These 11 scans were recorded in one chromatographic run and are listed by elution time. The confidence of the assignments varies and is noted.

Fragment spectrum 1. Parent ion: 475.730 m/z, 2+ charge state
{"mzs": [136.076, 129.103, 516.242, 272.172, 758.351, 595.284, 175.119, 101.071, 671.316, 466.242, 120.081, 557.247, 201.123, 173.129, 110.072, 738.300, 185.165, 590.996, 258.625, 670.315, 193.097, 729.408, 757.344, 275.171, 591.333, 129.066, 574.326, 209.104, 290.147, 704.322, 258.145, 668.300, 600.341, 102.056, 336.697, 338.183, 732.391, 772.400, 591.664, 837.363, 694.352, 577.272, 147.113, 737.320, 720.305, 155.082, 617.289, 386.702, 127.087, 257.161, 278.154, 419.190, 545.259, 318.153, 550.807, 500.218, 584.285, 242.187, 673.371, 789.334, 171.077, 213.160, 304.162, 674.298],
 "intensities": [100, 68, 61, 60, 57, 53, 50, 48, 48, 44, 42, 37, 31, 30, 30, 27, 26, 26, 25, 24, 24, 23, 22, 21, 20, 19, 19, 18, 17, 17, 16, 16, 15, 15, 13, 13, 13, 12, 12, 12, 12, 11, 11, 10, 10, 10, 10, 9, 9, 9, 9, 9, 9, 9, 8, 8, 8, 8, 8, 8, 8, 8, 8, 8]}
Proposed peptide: IVDETDMK - good, 90%
Bond coverage: 4 of 7
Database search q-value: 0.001
Ions assigned: y1+ +K (147.113) | y2+ +M (278.154) | y6+ (738.300) | y7+ +V (837.363) | y7++ (419.190) | b2+ +IV (213.160) | y1-H2O+ (129.103) | a2+ (185.165) | immonium E (102.056)

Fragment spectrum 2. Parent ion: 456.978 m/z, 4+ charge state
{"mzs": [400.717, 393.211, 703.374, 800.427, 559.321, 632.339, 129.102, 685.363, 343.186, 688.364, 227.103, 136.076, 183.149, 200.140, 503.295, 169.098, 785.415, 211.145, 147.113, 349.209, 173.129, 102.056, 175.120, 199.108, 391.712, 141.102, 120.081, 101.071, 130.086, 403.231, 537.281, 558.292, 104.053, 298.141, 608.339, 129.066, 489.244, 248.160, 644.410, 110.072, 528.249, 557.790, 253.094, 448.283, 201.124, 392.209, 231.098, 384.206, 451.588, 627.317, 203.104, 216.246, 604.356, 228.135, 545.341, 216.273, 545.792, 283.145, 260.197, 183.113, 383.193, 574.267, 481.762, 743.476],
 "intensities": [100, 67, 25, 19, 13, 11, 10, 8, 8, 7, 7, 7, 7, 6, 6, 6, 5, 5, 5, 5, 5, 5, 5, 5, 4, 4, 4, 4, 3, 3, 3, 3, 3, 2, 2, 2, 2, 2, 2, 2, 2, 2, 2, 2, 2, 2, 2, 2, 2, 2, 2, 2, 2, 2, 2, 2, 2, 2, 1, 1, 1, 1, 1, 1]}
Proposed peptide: SPKGEFKDEEETVTTK - good, 90%
Bond coverage: 4 of 15
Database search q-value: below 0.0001
Ions assigned: y1+ +K (147.113) | y2+ +T (248.160) | y3+ +T (349.209) | b10++ (574.267) | y1-H2O+ (129.102) | y1-NH3+ (130.086) | immonium E (102.056) | immonium F (120.081)
Likely co-fragmented peptide: GAPEGVIDR/2 at m/z 457.24, with b2+ (129.066) | y1+ (175.120) | y3+ (403.231) | y5+ (559.321) | y6+ (688.364) | y7+ (785.415)

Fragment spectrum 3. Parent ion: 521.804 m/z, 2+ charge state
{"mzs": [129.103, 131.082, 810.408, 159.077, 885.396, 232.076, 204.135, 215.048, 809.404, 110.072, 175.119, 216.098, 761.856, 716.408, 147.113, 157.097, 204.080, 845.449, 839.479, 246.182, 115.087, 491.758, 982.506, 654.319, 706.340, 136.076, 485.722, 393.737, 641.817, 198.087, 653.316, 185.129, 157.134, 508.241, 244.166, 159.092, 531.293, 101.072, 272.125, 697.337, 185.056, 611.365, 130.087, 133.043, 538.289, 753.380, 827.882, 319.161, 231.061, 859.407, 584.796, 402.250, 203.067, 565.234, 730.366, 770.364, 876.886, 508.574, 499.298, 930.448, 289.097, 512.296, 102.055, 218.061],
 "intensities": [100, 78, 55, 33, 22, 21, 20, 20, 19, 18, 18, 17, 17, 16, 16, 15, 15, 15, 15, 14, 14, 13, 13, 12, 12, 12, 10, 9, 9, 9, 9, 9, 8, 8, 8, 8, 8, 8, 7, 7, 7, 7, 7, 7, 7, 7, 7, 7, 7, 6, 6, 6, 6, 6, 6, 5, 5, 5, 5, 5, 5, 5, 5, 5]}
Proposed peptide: RGAGVAVLDGK - good, 90%
Bond coverage: 5 of 10
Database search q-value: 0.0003
Ions assigned: y1+ +K (147.113) | y2+ +G (204.135) | y3+ +D (319.161) | b6+ (512.296) | b7+ +V (611.365) | b9+ +LD (839.479) | y1-H2O+ (129.103) | y1-NH3+ (130.087)
Likely co-fragmented peptide: SAGVDDQENWHEGKENIR/4 at m/z 521.74, with b2+ (159.077) | y1+ (175.119) | b3+ (216.098) | y3+ (402.250) | y4+ (531.293) | y6+ (716.408) | y7+ (845.449) | y8+ (982.506)

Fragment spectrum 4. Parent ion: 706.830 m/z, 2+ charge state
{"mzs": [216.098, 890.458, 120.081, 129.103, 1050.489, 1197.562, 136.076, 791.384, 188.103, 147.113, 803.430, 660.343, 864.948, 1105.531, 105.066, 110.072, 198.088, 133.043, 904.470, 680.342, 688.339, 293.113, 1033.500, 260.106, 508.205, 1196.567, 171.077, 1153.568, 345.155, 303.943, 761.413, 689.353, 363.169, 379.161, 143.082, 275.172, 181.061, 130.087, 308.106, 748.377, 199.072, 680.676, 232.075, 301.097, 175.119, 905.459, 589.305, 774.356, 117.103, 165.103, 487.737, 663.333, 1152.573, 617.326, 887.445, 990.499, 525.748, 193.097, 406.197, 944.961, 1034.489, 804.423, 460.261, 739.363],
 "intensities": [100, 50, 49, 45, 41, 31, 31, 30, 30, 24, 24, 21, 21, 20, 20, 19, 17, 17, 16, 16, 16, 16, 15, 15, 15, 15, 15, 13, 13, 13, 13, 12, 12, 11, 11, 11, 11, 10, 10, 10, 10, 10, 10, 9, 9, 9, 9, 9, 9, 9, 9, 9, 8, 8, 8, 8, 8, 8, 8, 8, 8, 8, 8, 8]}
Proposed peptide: NTFC(+57.02)SGSDLNAVK - good, 90%
Bond coverage: 5 of 12
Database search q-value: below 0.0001
Ions assigned: y1+ +K (147.113) | y8+ (803.430) | y9+ +S (890.458) | y10+ +C(+57.02) (1050.489) | y10++ (525.748) | y11+ +F (1197.562) | b2+ +NT (216.098) | b3+ +F (363.169) | y1-H2O+ (129.103) | y1-NH3+ (130.087) | b2-H2O+ (198.088) | b2-NH3+ (199.072) | b3-H2O+ (345.155) | a2+ (188.103) | immonium F (120.081) | immonium C(cam) (133.043)

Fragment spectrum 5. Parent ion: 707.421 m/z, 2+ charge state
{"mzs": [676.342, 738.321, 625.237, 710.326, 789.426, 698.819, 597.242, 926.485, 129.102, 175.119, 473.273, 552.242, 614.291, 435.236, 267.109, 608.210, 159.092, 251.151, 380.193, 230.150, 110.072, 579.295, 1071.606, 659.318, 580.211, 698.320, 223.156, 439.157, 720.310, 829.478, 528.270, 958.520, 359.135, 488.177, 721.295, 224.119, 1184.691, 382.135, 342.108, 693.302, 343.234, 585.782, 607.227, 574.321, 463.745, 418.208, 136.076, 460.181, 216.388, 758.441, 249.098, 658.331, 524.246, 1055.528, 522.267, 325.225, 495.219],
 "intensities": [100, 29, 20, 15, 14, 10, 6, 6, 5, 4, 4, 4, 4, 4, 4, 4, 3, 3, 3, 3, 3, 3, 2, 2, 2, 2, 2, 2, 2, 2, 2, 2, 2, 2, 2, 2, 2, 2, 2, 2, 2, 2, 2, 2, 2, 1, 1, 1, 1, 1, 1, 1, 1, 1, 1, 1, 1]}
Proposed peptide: TKLLEAAITPQTK - good, 90%
Bond coverage: 7 of 12
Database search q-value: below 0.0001
Ions assigned: y4+ (473.273) | y5+ +T (574.321) | y7+ +AI (758.441) | y8+ +A (829.478) | y9+ +E (958.520) | y10+ +L (1071.606) | y11+ +L (1184.691) | b2+ +TK (230.150) | b3+ +L (343.234) | y1-H2O+ (129.102) | b3-H2O+ (325.225)
Likely co-fragmented peptide: WGDEHIPGSPYR/2 at m/z 707.33, with y1+ (175.119) | b3+ (359.135) | y3+ (435.236) | b4+ (488.177) | y4+ (522.267) | b5+ (625.237) | y6+ (676.342) | b6+ (738.321) | y7+ (789.426) | y8+ (926.485) | y9+ (1055.528)

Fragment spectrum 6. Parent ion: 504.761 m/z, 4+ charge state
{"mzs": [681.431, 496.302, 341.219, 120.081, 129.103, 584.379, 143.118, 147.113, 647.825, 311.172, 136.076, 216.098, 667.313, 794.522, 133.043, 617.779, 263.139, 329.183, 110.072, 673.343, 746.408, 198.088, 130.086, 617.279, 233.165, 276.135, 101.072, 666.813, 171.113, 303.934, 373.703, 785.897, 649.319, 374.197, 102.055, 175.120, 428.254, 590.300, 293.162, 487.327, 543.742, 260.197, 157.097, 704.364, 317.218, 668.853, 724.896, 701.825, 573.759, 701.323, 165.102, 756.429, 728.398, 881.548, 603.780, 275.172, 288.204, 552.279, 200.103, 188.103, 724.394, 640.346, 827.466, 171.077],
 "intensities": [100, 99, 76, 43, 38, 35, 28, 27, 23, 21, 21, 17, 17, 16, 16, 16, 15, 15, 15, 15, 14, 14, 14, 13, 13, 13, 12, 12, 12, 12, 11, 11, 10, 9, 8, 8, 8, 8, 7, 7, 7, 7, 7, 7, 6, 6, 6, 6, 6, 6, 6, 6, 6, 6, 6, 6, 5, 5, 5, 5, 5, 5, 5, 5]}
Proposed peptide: AVFQYIDENQDRYVKK - good, 90%
Bond coverage: 5 of 15
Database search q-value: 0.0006
Ions assigned: y1+ +K (147.113) | y10++ (647.825) | y11++ +I (704.364) | y12++ +Y (785.897) | b2+ +AV (171.113) | y1-H2O+ (129.103) | y1-NH3+ (130.086) | a2+ (143.118) | immonium Q (101.072) | immonium E (102.055) | immonium F (120.081) | immonium Y (136.076)
Likely co-fragmented peptide: QSLPPGLAVK/2 at m/z 505.31, with b2+ (216.098) | y3+ (317.218) | b3+ (329.183) | y5+ (487.327) | y6+ (584.379) | y7+ (681.431) | y9+ (881.548)

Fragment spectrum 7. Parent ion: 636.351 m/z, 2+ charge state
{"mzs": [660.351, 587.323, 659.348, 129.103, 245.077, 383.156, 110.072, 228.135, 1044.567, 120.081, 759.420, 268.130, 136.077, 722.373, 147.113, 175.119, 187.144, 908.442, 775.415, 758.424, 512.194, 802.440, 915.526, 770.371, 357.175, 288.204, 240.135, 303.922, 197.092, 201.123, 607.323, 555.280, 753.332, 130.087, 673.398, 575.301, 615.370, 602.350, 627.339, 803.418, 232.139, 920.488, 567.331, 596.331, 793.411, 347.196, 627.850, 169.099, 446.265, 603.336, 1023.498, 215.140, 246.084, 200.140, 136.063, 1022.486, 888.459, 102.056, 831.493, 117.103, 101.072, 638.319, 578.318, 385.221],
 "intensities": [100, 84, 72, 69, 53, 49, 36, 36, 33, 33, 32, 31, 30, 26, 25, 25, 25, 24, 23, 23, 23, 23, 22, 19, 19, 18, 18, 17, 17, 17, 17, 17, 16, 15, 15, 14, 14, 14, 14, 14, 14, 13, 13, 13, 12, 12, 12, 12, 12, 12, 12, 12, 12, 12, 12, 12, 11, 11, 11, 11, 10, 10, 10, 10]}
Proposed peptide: VQELEAALATAR - good, 90%
Bond coverage: 5 of 11
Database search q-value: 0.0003
Ions assigned: y1+ +R (175.119) | y7+ (673.398) | y8+ +E (802.440) | y9+ +L (915.526) | y10+ +E (1044.567) | b2+ +VQ (228.135) | b3+ +E (357.175) | a2+ (200.140) | p-H2O++ (627.339) | immonium Q (101.072) | immonium E (102.056)

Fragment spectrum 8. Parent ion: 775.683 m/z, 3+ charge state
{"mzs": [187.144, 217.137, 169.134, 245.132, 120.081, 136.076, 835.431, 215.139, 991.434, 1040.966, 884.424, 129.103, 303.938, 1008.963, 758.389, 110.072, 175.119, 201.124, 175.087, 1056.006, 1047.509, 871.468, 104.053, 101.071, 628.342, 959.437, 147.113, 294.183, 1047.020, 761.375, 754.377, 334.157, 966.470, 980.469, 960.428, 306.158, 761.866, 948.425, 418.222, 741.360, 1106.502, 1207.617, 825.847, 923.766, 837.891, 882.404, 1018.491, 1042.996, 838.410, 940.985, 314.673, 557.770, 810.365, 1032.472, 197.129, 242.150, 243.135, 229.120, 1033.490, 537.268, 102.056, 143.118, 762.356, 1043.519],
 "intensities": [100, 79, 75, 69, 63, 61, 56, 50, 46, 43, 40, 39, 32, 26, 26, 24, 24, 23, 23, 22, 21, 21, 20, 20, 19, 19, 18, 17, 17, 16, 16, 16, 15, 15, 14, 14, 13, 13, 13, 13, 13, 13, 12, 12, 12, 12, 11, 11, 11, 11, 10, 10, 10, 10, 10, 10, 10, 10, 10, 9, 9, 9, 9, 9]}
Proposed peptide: LMVSMLDRDMSGTM(+15.99)GFNEFK - tentative, 45%; alternatively LMVSMLDRDM(+15.99)SGTMGFNEFK - tentative, 40%
Ions assigned, assuming the first: y1+ +K (147.113) | y2+ +F (294.183) | y4+ +NE (537.268) | y6+ +GF (741.360) | y14++ (825.847) | y15++ +L (882.404) | y17++ +SM (991.434) | y18++ +V (1040.966) | y19++ +M (1106.502) | b2+ +LM (245.132) | y1-H2O+ (129.103) | y5-NH3++ (334.157) | y17-CH4SO++ (959.437) | y18-CH4SO++ (1008.963) | b9-H2O+ (1043.519) | a2+ (217.137) | immonium E (102.056) | immonium M (104.053) | immonium F (120.081)

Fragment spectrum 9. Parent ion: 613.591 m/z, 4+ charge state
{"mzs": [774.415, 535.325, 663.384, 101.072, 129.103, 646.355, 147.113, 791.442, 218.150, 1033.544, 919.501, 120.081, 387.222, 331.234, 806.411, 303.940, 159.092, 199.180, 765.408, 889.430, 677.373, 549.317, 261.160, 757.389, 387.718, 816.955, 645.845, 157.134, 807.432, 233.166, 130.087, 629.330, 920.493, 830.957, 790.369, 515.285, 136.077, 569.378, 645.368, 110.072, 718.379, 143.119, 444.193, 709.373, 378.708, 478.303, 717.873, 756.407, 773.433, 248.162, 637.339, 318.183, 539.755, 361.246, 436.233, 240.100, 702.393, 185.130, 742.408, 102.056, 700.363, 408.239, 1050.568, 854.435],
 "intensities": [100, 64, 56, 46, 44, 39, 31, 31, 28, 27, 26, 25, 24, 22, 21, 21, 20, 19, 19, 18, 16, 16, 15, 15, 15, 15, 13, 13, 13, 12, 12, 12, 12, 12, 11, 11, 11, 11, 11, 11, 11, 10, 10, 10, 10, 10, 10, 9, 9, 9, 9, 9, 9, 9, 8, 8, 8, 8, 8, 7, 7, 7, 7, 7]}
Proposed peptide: IANHLQELNKELSGIQQGFLAK - firm, 99%
Bond coverage: 17 of 21
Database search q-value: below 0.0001
Ions assigned: y1+ +K (147.113) | y2+ +A (218.150) | y3+ +L (331.234) | y4+ +F (478.303) | y5+ +G (535.325) | y6+ +Q (663.384) | y7+ +Q (791.442) | y20+++ (756.407) | b2+ +IA (185.130) | b4+ +NH (436.233) | b5+ +L (549.317) | b6+ +Q (677.373) | b7+ +E (806.411) | b8+ +L (919.501) | b9+ +N (1033.544) | b11++ +KE (645.845) | b12++ +L (702.393) | b14++ +SG (774.415) | b15++ +I (830.957) | y1-H2O+ (129.103) | y1-NH3+ (130.087) | y6-NH3+ (646.355) | b14-H2O++ (765.408) | a2+ (157.134) | a4+ (408.239) | FL-CO internal (233.166) | FL internal (261.160) | GFL internal (318.183) | immonium Q (101.072) | immonium E (102.056) | immonium H (110.072) | immonium F (120.081)

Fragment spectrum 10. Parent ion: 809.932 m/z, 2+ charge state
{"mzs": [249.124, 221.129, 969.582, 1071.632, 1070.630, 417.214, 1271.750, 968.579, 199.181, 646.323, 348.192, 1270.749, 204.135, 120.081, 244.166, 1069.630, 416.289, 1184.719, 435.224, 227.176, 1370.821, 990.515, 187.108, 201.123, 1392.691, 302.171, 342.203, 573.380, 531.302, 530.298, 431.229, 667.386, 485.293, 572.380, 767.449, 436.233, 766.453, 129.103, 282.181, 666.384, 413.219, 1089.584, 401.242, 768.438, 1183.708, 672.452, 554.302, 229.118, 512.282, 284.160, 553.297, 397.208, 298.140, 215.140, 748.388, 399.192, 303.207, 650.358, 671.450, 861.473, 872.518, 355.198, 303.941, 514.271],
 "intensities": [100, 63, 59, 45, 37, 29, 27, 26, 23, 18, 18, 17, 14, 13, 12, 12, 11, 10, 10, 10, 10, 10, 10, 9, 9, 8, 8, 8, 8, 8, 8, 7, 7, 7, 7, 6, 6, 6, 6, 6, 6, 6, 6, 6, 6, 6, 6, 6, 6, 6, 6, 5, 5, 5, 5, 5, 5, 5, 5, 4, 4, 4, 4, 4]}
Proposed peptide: LLDSTVELFDIEPK - good, 90%
Bond coverage: 7 of 13
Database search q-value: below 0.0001
Ions assigned: y2+ +PK (244.166) | y6+ (748.388) | y7+ +L (861.473) | y8+ +E (990.515) | y9+ +V (1089.584) | y12+ +DST (1392.691) | b2+ +LL (227.176) | b3+ +D (342.203) | y1-H2O+ (129.103) | y3-H2O+ (355.198) | a2+ (199.181) | immonium F (120.081)

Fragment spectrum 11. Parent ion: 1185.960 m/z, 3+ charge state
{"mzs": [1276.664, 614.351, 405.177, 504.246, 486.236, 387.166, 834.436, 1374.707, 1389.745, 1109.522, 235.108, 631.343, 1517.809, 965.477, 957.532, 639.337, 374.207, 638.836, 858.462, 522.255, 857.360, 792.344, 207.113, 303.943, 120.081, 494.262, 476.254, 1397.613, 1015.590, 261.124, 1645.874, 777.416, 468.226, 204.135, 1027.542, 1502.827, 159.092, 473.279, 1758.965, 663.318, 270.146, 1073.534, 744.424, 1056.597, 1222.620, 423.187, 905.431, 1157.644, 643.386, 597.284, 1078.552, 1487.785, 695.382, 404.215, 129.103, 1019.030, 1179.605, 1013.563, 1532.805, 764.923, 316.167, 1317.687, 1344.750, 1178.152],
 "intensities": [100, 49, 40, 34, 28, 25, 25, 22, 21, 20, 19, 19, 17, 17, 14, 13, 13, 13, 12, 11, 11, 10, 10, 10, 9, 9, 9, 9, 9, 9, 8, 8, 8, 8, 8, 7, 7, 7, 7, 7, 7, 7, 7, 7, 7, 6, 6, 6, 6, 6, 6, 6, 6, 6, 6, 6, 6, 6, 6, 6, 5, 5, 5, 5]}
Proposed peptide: SFSTVPYIVGINKQEFGWIIPTLMGYPLAEGK - good, 90%
Bond coverage: 14 of 31
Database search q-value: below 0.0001
Ions assigned: y2+ +GK (204.135) | y4+ +AE (404.215) | y6+ +PL (614.351) | y7+ +Y (777.416) | y8+ +G (834.436) | y9+ +M (965.477) | y10+ +L (1078.552) | y11+ +T (1179.605) | y12+ +P (1276.664) | y12++ (638.836) | y13+ +I (1389.745) | y13++ (695.382) | y14+ +I (1502.827) | y27++ (1517.809) | b2+ +SF (235.108) | b4+ +ST (423.187) | b5+ +V (522.255) | y1-H2O+ (129.103) | b4-H2O+ (405.177) | b5-H2O+ (504.246) | b15-H2O+ (1645.874) | a2+ (207.113) | a5+ (494.262) | PY internal (261.124) | PYI internal (374.207) | VPYI internal (473.279) | PYIVGI internal (643.386) | PTLMGY internal (663.318) | immonium F (120.081) | immonium W (159.092) | y12++ M+1 (639.337)

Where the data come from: Species: Mus musculus. The sample: genotype: wild type; health: healthy. Proteins were digested with trypsin. Instrument and fragmentation method: Q Exactive HF-X, HCD.